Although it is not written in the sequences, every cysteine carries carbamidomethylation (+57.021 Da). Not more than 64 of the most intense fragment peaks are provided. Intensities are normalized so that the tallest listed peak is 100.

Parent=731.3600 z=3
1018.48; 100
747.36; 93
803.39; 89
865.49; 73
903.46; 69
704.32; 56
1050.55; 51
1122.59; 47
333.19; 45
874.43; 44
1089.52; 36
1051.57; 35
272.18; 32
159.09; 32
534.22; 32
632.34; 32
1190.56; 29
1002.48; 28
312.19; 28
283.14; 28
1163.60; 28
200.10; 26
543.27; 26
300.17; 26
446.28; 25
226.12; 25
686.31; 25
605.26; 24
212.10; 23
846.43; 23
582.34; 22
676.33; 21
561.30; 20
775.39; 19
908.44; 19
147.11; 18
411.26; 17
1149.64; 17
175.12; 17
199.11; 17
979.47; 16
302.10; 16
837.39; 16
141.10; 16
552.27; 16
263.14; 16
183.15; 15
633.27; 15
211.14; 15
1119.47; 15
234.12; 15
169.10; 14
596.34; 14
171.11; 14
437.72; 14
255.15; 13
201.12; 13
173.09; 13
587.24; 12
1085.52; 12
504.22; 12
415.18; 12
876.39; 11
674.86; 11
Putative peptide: APTGYDVVAQTADGVDADLWK, probability 0.99
Theoretical neutral mass: 2191.0433 Da
Matched intensity: 61%
Protein match: Multivesicular body subunit 12B (MVB12B, Q9H7P6)
Protein positions: 62-82
Order not fixed by the main ion series: A1-P2, T3-D6
Annotation:
y9 1018.48
y6 747.36
b8 803.39
y8 903.46
b7 704.32
y2 333.19
b9 874.43
y10 1089.52
internal-LW-CO 272.18
imm(W) 159.09
internal-PTGYD 534.22
y5 632.34
y11 1190.56
b10 1002.48
internal-AQ 200.10
internal-LW 300.17
y3 446.28
b7-H2O 686.31
b6 605.26
y7 846.43
a7 676.33
y4 561.30
a8 775.39
y1 147.11
internal-PT 199.11
internal-DAD 302.10
a2 141.10
b2 169.10
internal-VA 171.11
internal-TA 173.09
b6-H2O 587.24
b11-H2O 1085.52
internal-DADL 415.18

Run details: Species of origin: Homo sapiens. Sample conditions: strain: HEK293T; material: virus-like particles; genotype: GAG-A20 (TNFAIP3) bait; treatment: TNF stimulation. Proteins were subjected to digestion with trypsin. Spectra were acquired by HCD fragmentation.